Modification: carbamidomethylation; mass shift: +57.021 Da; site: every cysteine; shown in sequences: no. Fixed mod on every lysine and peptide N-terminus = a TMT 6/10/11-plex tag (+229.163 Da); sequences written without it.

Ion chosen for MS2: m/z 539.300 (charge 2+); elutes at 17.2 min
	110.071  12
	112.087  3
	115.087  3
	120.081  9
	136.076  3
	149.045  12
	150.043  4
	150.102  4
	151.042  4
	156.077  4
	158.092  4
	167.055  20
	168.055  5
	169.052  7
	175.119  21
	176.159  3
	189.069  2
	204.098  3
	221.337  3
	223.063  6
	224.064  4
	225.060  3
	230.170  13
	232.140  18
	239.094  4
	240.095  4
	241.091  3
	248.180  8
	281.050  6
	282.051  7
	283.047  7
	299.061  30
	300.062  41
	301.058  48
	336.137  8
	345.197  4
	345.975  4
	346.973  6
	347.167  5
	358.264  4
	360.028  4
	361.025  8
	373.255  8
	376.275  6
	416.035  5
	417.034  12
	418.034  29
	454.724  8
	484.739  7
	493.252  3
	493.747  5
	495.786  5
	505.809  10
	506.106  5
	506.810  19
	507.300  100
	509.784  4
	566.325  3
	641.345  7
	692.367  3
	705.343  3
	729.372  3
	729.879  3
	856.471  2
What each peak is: 175.119 -> y1 +R | 373.255 -> y3 +VV | 705.343 -> b5 | 158.092 -> y1-NH3 | 641.345 -> b5-CH4SO | 358.264 -> a2 | 507.300 -> precursor-CH4SO^2 | 112.087 -> immonium R-NH3 | 230.170 -> cleaved tag
Peptide: GVGM[+15.9949]DVVR, probability 90%
Formula: C42[13C]4H81N12[15N]O14S
Calculated mass: 1076.5851 Da
Backbone bonds with an ion: 2 of 7
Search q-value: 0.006
Order not shown by the fragments: G1-D5

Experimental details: The sample is from Oceanidesulfovibrio marinus. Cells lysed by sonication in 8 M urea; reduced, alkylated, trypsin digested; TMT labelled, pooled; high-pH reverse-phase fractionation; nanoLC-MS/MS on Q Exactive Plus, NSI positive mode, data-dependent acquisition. The sample: run type: fraction series; strain: CS1; material: cells. The proteins were cleaved with trypsin. Fragmentation was carried out by HCD, with Q Exactive Plus as the instrument.